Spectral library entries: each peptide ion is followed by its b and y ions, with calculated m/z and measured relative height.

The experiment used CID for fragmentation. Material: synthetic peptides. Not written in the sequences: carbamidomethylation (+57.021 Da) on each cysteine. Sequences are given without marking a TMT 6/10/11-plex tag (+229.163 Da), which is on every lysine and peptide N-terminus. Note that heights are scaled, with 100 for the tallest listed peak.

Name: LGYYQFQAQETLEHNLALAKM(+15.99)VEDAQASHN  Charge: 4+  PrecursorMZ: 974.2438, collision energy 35
357.152	7	y3
400.276	7	b2
428.189	13	y4
556.247	7	y5
563.339	33	b3
627.284	40	y6
698.692	27	y17³⁺
726.402	27	b4
737.862	13	y11²⁺
742.311	20	y7
773.380	27	y12²⁺
813.083	33	y20³⁺
829.922	13	y13²⁺
854.461	80	b5
856.097	20	y21³⁺
865.441	40	y14²⁺
871.354	40	y8
898.783	33	y22³⁺
921.983	53	y15²⁺
922.462	53	y23³⁺
926.506	60	b20³⁺
965.149	33	y24³⁺
1001.529	33	b6
1008.540	40	b22³⁺
1026.505	53	b15²⁺
1047.534	60	y17²⁺
1051.555	40	b23³⁺
1056.858	7	y26³⁺
1083.047	53	b16²⁺
1089.897	100	b24³⁺
1111.212	7	y27³⁺
1112.055	27	y18²⁺
1113.576	40	b25³⁺
1117.458	7	y10
1118.565	27	b17²⁺
1129.588	53	b7
1156.262	67	b26³⁺
1168.597	33	y19²⁺
1175.107	20	b18²⁺
1184.574	27	y29³⁺
1200.625	67	b8
1208.952	87	b28³⁺
1210.626	47	b19²⁺
1219.121	27	y20²⁺
1283.642	27	y21²⁺
1328.684	13	b9
1347.671	13	y22²⁺
1383.190	40	y23²⁺
1457.726	20	b10
1800.901	20	b13

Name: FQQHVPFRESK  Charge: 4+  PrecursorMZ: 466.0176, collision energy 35
377.239	4	b1
385.711	36	b4²⁺
410.238	3	y8³⁺
435.245	16	b5²⁺
496.790	100	y6²⁺
505.297	2	b2
546.324	13	y7²⁺
614.854	8	y8²⁺
633.356	9	b3
635.356	1	b8²⁺
770.415	3	b4

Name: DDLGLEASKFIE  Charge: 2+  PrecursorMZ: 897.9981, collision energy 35
345.197	40	b1
460.224	34	b2
462.274	1	y6²⁺
573.308	6	b3
630.330	8	b4
668.390	5	y10²⁺
694.395	36	b9²⁺
725.903	2	y11²⁺
743.414	10	b5
765.471	7	y4
767.930	94	b10²⁺
824.472	100	b11²⁺
852.503	10	y5
872.456	24	b6
923.540	23	y6
943.493	10	b7
1030.525	4	b8
1052.583	11	y7
1165.667	5	y8
1222.688	13	y9
1335.772	23	y10
1450.799	38	y11

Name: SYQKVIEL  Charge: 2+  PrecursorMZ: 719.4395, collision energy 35
317.202	4	b1
480.266	3	b2
483.295	21	b4²⁺
532.829	55	b5²⁺
589.371	72	b6²⁺
608.324	6	b3
653.892	100	b7²⁺
830.555	6	y5
958.613	3	y6
965.582	2	b4
1064.651	2	b5
1121.677	7	y7

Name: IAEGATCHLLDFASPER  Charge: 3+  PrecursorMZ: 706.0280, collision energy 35
343.254	4	b1
401.214	11	y3
411.193	1	y7²⁺
414.291	4	b2
467.735	2	y8²⁺
488.246	23	y4
524.277	1	y9²⁺
535.269	83	b8²⁺
543.334	13	b3
559.283	22	y5
591.811	100	b9²⁺
592.807	30	y10²⁺
600.355	8	b4
648.353	41	b10²⁺
671.393	18	b5
672.822	12	y11²⁺
723.346	2	y12²⁺
758.864	2	y13²⁺
772.440	19	b6
779.400	25	b12²⁺
787.375	11	y14²⁺
814.919	33	b13²⁺
821.379	59	y7
858.435	16	b14²⁺
887.415	7	y16²⁺
906.961	2	b15²⁺
932.471	47	b7
934.463	100	y8
971.483	14	b16²⁺
1047.547	34	y9
1069.530	8	b8
1182.614	1	b9
1184.606	6	y10

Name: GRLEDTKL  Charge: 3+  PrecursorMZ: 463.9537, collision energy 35
222.150	6	b2²⁺
278.692	2	b3²⁺
287.192	3	b1
343.213	18	b4²⁺
400.727	100	b5²⁺
443.293	3	b2
451.251	4	b6²⁺
489.360	12	y2
552.335	2	y7²⁺
556.377	2	b3
590.407	50	y3
685.419	2	b4
705.434	11	y4
800.446	5	b5
834.477	1	y5
947.561	1	y6